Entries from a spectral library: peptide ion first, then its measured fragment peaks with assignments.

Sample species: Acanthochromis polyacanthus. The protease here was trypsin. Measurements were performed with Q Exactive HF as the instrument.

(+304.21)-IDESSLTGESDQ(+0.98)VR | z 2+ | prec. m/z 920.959
(110.071,9)
(112.087,8) "immonium R-NH3"
(138.055,16)
(139.087,20)
(141.092,16)
(141.104,21)
(143.100,47)
(145.100,9)
(145.111,37)
(147.108,42)
(149.117,20)
(157.097,5)
(158.080,5)
(158.093,10) "y1-NH3"
(159.104,10)
(160.088,24)
(161.111,38)
(162.095,16)
(163.098,36)
(163.111,5)
(165.117,14)
(166.102,25)
(175.119,87) "y1"
(187.090,8)
(201.183,97)
(203.184,19)
(205.191,21)
(219.194,58)
(221.195,16)
(223.201,18)
(245.076,5) "internal DE"
(257.161,8) "y2-NH3"
(274.187,67) "y2"
(304.291,8)
(305.210,41) "tag ion"
(390.300,22) "a1"
(403.229,52) "y3"
(418.295,100) "b1"
(451.316,17)
(533.321,87) "b2"
(605.290,25) "y5"
(662.365,19) "b3"
(749.395,8) "b4"
(791.361,14) "y7"
(792.352,8)
(836.418,9) "b5"
(892.403,24) "y8"
(949.507,9) "b6"
(1005.492,9) "y9"
(1092.518,16) "y10"
(1093.504,9)
(1179.555,26) "y11"
(1180.544,13)
(1236.601,8)
(1290.588,11) "y12-H2O"
(1308.600,48) "y12"
(1309.587,30)
(1423.620,57) "y13"
(1425.611,12)
(1438.675,10) "b11"
(1536.706,59)
(1567.717,8) "b12"
(1568.699,8)
(1622.724,13)
Conf.: secure

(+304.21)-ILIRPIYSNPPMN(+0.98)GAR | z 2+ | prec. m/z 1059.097
(112.087,2) "immonium R-NH3"
(138.055,3)
(139.087,2)
(143.100,4)
(145.110,3)
(147.107,2)
(149.116,2)
(158.093,5) "y1-NH3"
(161.110,2)
(175.119,21) "y1"
(201.183,5)
(205.190,2)
(219.194,3)
(223.201,1)
(246.156,2) "y2"
(268.140,5)
(285.167,1) "y3-H2O"
(286.150,3) "y3-NH3"
(303.178,100) "y3"
(305.213,4) "tag ion"
(372.199,5)
(383.168,1)
(390.301,2) "a1"
(400.195,4) "y4-H2O"
(401.177,3) "y4-NH3"
(418.205,11) "y4"
(418.295,14) "b1"
(441.180,3) "internal PPMN(+0.98)"
(531.378,7) "b2"
(586.268,2)
(644.464,4) "b3"
(683.318,2)
(725.342,2)
(726.328,4) "y7-NH3"
(743.352,7) "y7"
(758.547,2)
(783.538,4) "b4-NH3"
(800.561,4) "b4"
(801.574,1)
(840.366,1) "y8-NH3"
(982.715,1)
(1050.108,1)
(1050.590,3) "parent-NH3 2+"
(1051.076,3)
(1317.622,7) "y12"
(1346.849,3) "a9"
(1357.822,1) "b9-NH3"
(1374.837,9) "b9"
(1456.714,1) "y13-NH3"
(1671.982,2) "a12"
(1682.882,2) "y15-NH3"
(1683.849,2)
(1699.998,2) "b12"
(1717.986,3)
(1795.954,2)
(1796.980,2) "b13-H2O"
(1815.025,18) "b13"
(1816.992,8)
Conf.: secure

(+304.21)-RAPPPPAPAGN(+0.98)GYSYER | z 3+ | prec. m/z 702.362
(101.071,5)
(110.072,15)
(136.076,5) "immonium Y"
(139.087,15)
(141.093,5)
(141.103,57) "internal AP-CO"
(143.100,15)
(145.109,12)
(147.108,11)
(149.117,8)
(158.080,7)
(158.093,4) "y1-NH3"
(159.104,10)
(160.088,39)
(161.110,26)
(162.095,19)
(163.098,42)
(163.111,5)
(165.118,11)
(166.102,23)
(169.097,37) "internal AP"
(175.119,47) "y1"
(201.183,38)
(203.184,4)
(205.190,16)
(219.194,29)
(221.195,4)
(223.201,13)
(226.119,12) "internal PAG"
(266.150,4) "internal APP"
(304.162,4) "y2"
(305.209,13) "tag ion"
(315.203,24) "b3 2+"
(323.221,11)
(341.146,14) "internal PAGN(+0.98)"
(349.735,16)
(363.730,65) "b4 2+"
(412.256,36) "b5 2+"
(451.317,13)
(460.781,8) "b6 2+"
(461.309,12) "b1"
(496.302,11) "b7 2+"
(504.353,11) "a2"
(515.324,11) "b2-NH3"
(532.350,14) "b2"
(554.256,4) "y4"
(629.398,4) "b3"
(635.362,19)
(700.316,4)
(717.322,4) "y5"
(748.441,9)
(774.341,100) "y6"
(801.370,9)
(889.361,22) "y7"
(946.391,46) "y8"
(963.599,64) "a7"
(991.596,45) "b7"
(1017.427,33) "y9"
(1114.476,59) "y10"
(1116.494,13)
(1185.515,15) "y11"
(1282.575,19) "y12"
(1283.562,13)
(1379.617,9) "y13"
Conf.: secure

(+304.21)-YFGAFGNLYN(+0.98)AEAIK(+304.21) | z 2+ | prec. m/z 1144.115
(101.088,3)
(136.076,18) "immonium Y"
(139.087,23)
(141.091,10)
(141.103,18)
(143.100,43)
(145.100,5)
(145.110,28)
(147.108,35)
(149.117,22)
(157.096,8)
(159.103,4)
(161.111,15)
(165.118,8)
(188.110,8)
(201.087,6) "internal AE"
(201.183,94)
(203.184,15)
(205.190,32)
(212.527,4)
(215.121,7)
(219.193,59)
(221.194,7)
(223.201,19)
(233.132,5)
(251.142,7)
(305.210,32) "tag ion"
(364.225,5)
(440.279,30) "a1"
(450.311,5)
(451.316,100) "y1"
(467.277,6)
(468.274,91) "b1"
(564.397,19) "y2"
(587.346,18) "a2"
(615.343,32) "b2"
(635.437,28) "y3"
(672.366,27) "b3"
(715.407,14) "a4"
(743.401,34) "b4"
(764.478,8) "y4"
(835.518,22) "y5"
(862.475,9) "a5"
(890.471,21) "b5"
(947.486,10) "b6"
(950.543,10) "y6"
(1061.531,26) "b7"
(1063.519,5)
(1113.613,10) "y7"
(1146.620,3) "a8"
(1174.614,20) "b8"
(1226.689,2) "y8"
(1337.701,11)
(1338.668,3)
(1397.746,7) "y10"
(1452.703,14) "b10"
(1523.729,5) "b11"
(1652.777,8) "b12"
(1723.817,6) "b13"
(1819.929,3) "y14"
(1820.940,5) "y14 iso1"
(1966.011,3)
(1983.022,9)
(1984.996,4)
Conf.: secure